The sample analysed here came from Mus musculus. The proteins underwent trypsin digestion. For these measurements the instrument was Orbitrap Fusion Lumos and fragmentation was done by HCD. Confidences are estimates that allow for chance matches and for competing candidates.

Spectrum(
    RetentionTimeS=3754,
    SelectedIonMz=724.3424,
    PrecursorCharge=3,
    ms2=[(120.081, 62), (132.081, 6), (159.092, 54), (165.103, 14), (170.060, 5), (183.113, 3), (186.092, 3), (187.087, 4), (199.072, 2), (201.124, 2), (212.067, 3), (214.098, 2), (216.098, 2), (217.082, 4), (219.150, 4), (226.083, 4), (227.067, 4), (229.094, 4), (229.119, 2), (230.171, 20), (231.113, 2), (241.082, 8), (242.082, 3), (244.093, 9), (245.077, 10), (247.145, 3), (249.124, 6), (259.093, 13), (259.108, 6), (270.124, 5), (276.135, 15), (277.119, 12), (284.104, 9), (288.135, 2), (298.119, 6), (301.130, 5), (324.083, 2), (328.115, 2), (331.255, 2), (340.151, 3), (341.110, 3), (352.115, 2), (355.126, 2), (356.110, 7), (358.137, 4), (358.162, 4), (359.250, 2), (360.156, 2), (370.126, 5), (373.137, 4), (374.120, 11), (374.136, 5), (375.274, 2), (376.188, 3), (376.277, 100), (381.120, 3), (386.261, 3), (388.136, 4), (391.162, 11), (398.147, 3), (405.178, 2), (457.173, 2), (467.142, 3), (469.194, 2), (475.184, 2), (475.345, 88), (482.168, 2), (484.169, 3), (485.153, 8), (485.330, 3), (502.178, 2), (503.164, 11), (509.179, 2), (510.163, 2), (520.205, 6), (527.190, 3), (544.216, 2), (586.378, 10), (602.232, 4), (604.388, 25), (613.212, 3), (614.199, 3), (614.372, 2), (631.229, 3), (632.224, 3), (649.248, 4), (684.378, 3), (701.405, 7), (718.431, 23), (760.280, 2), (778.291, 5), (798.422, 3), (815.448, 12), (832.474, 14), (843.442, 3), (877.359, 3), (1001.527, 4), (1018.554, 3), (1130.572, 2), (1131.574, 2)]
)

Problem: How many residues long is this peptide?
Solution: A total of 15 residues.

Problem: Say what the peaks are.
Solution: 376.28 y1; 475.35 y2; 604.39 y3; 718.43 y4; 832.47 y5; 1018.55 y6; 276.14 b2; 391.16 b3; 520.21 b4; 649.25 b5; 778.29 b6; 877.36 b7; 359.25 y1-NH3; 586.38 y3-H2O; 701.41 y4-NH3; 815.45 y5-NH3; 1001.53 y6-NH3; 1130.57 y7-NH3; 259.11 b2-NH3; 374.14 b3-NH3; 632.22 b5-NH3; 760.28 b6-H2O; 201.12 EV-CO internal; 216.10 QD-CO internal; 217.08 DE-CO internal; 219.15 VF-CO internal; 227.07 DE-H2O internal; 229.09 NN internal; 229.12 EV internal; 241.08 EE-H2O internal; 244.09 QD internal; 245.08 DE internal; 247.15 VF internal; 249.12 FE-CO internal; 259.09 EE internal; 277.12 FE internal; 301.13 WN internal; 340.15 EEV-H2O internal; 355.13 QDE-H2O internal; 356.11 DEE-H2O internal; 358.14 NNE internal; 358.16 EEV internal; 370.13 EEE-H2O internal; 373.14 QDE internal; 374.12 DEE internal; 376.19 EVF internal; 388.14 EEE internal; 502.18 QDEE internal; 503.16 DEEE internal; 544.22 EWNN internal; 120.08 F immonium; 159.09 W immonium; 230.17 tag ion; 1131.57 y7-NH3 13C

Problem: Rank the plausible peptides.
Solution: FQDEEEVFEWNNEVK(+229.16)
Posterior probability: 0.99

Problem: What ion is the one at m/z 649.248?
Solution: The signal at m/z 649.248 corresponds to b5, namely the first 5 residues (FQDEE), charge 1+.

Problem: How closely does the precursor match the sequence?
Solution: The theoretical value, m/z 724.3425, yields a relative error of -0.2 ppm.

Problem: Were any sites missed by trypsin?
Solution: Missed cleavages: none.